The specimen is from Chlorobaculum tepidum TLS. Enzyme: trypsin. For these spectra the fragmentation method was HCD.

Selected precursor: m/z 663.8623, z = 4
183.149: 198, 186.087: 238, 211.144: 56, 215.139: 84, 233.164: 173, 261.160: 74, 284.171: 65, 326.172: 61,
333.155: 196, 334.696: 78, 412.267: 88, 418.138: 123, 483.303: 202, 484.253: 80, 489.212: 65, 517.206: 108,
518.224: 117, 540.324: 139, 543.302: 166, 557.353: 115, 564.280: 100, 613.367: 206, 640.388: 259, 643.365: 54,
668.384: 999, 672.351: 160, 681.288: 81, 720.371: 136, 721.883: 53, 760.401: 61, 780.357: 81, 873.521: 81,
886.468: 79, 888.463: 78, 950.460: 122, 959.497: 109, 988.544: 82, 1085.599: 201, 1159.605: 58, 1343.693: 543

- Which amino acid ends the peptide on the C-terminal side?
  It is lysine (K).

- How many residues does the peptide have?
  25 residues in total.

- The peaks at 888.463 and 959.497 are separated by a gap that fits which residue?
  A residue mass of 71.037, that of alanine (A), matches the observed gap of 71.034.

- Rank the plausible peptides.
  RLAAAGQPIGQFVPSSIAQYIAEHK, 99%

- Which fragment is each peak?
  284.17 is y(2), 484.25 is y(4), 760.40 is y(6), 888.46 is y(7), 959.50 is y(8), 1159.61 is y(10), 1343.69 is y(12), 672.35 is y(12)++, 721.88 is y(13)++, 412.27 is b(4), 483.30 is b(5), 540.32 is b(6), 668.38 is b(7), 334.70 is b(7)++, 640.39 is a(7), 183.15 is int. PI-CO, 186.09 is int. GQ, 211.14 is int. PI, 333.16 is int. GQF

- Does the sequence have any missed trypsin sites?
  Yes: after R1 (1 in all).

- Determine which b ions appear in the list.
  b4, b5, b6 and b7.